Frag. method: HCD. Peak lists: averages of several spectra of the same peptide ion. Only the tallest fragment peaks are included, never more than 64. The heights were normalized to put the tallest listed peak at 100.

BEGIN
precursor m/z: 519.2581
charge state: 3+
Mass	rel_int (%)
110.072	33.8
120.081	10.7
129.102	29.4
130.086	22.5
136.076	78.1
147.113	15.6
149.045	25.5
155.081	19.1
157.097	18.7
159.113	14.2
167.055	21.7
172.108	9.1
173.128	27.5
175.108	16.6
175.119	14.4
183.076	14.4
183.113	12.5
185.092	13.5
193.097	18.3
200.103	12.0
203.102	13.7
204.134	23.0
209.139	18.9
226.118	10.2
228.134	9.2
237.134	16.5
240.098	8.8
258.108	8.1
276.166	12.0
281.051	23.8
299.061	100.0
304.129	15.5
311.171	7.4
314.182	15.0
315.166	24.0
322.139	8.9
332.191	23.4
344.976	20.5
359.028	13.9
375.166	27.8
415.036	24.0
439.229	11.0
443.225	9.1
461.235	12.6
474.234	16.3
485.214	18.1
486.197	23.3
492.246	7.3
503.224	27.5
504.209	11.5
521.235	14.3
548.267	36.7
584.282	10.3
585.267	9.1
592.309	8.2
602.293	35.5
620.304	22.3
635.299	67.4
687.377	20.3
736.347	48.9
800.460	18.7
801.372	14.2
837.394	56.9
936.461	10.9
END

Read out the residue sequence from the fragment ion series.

Precursor record: m/z 519.2581 | charge 3+ | neutral mass 1554.752 Da.

The y ladder begins at 19.018 (water plus a proton) and is read from the C-terminus:
y1 147.113: +128.095 = K
y2 204.134: +57.021 = G
y3 332.191: +128.057 = Q
y4 461.235: +129.044 = E
y5 548.267: +87.032 = S
y6 635.299: +87.032 = S
y7 736.347: +101.048 = T
y8 837.394: +101.047 = T
y9 936.461: +99.067 = V
How far from the last y ion to MH+? 619.30 = a gap of unknown composition

The b ladder begins at 1.007 (a proton) and is read from the N-terminus:
b2 200.103: +199.096 = a gap that fits A + Q (order open)
b? 521.235: +321.132 = a gap of unknown composition
b? 620.304: +99.069 = V

Combined: <199.096><321.132>VVTTSSEQGK. These steps give only the mass of each gap.

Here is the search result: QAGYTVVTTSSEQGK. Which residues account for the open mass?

Gap 199.096 -> QA (199.096)
Gap 321.132 -> GYT (321.132)
The peptide's calculated mass is 1554.753 Da.

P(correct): 0.99
Annotated peaks: [(147.113, "y1"), (204.134, "y2"), (332.191, "y3"), (461.235, "y4"), (548.267, "y5"), (635.299, "y6"), (736.347, "y7"), (837.394, "y8"), (936.461, "y9"), (200.103, "b2"), (521.235, "b5"), (620.304, "b6"), (129.102, "y1-H2O"), (130.086, "y1-NH3"), (314.182, "y3-H2O"), (315.166, "y3-NH3"), (443.225, "y4-H2O"), (183.076, "b2-NH3"), (240.098, "b3-NH3"), (503.224, "b5-H2O"), (504.209, "b5-NH3"), (602.293, "b6-H2O"), (172.108, "a2"), (592.309, "a6"), (175.108, "TT-CO internal"), (185.092, "TT-H2O internal"), (203.102, "TT internal"), (258.108, "EQ internal"), (304.129, "GYT-H2O internal"), (322.139, "GYT internal"), (136.076, "Imm-Y")]